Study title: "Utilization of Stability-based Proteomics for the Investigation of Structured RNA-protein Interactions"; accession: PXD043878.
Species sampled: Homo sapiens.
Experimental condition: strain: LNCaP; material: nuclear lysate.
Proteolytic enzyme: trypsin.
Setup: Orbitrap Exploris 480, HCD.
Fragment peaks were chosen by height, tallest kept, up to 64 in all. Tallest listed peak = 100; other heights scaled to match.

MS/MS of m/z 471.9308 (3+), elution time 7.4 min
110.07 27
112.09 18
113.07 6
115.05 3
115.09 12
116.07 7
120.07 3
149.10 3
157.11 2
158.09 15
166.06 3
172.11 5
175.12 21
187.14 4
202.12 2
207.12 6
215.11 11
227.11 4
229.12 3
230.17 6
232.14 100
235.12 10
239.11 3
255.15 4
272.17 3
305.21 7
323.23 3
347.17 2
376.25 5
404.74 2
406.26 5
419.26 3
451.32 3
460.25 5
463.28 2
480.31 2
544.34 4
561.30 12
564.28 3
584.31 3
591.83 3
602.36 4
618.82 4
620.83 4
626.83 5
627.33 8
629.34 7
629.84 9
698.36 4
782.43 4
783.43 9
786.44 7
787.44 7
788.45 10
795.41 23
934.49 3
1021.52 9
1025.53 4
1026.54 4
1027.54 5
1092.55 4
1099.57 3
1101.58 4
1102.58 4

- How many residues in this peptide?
  10 residues in total.

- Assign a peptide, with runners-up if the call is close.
  [TMTpro]-ASRPHTLDGR, 99%

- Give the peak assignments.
  175.12 is y1 +R, 232.14 is y2 +G, 347.17 is y3 +D, 460.25 is y4 +L, 561.30 is y5 +T, 698.36 is y6 +H, 795.41 is y7 +P, 376.25 is b1 +[TMTpro]-A, 463.28 is b2 +S, 591.83 is b8²⁺, 157.11 is y1-H2O, 158.09 is y1-NH3, 215.11 is y2-NH3, 934.49 is y8-NH3, 1021.52 is y9-NH3, 602.36 is b3-NH3, 207.12 is PH-CO internal, 229.12 is LD internal, 235.12 is PH internal, 239.11 is HT internal, 564.28 is PHTLD internal, 110.07 is immonium H, 112.09 is immonium R-NH3, 305.21 is whole tag

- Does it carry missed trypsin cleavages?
  Zero.

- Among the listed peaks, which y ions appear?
  y1, y2, y3, y4, y5, y6 and y7.

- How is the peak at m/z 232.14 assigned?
  Identity of m/z 232.14: y2 - the last 2 residues (GR), charge 1+.